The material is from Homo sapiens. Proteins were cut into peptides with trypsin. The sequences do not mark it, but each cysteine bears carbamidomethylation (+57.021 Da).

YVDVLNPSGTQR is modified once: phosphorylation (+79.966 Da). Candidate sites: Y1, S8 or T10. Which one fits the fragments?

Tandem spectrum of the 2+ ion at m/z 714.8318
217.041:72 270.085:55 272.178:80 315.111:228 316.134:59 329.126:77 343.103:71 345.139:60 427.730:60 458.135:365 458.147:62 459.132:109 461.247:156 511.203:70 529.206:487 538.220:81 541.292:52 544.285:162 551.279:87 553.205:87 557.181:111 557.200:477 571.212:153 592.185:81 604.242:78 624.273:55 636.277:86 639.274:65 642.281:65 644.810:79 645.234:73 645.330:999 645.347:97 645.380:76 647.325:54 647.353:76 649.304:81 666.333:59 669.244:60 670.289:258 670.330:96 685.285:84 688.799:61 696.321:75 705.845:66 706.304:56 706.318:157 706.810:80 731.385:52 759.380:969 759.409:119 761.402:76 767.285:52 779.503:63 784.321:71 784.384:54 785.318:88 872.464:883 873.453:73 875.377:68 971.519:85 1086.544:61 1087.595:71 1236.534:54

Modification site Y1, peptide Y[+79.9663]VDVLNPSGTQR. On the basis of y6 at 645.330, y7 at 759.380 and y8 at 872.464, the site that fits is Y1, not S8. y6 at 645.330, y7 at 759.380 and y8 at 872.464 can be matched with the modification on Y1, but not with it on T10.

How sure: 99%
Fragment annotation: 315.111 [a2]; 343.103 [b2]; 427.730 [y8-H2O 2+]; 458.135 [b3]; 461.247 [y4]; 529.206 [a4]; 557.200 [b4]; 645.330 [y6]; 670.289 [b5]; 706.318 [prec-NH3 2+]; 759.380 [y7]; 784.321 [b6]; 872.464 [y8]; 971.519 [y9]; 1086.544 [y10]; 1236.534 [b11-H2O]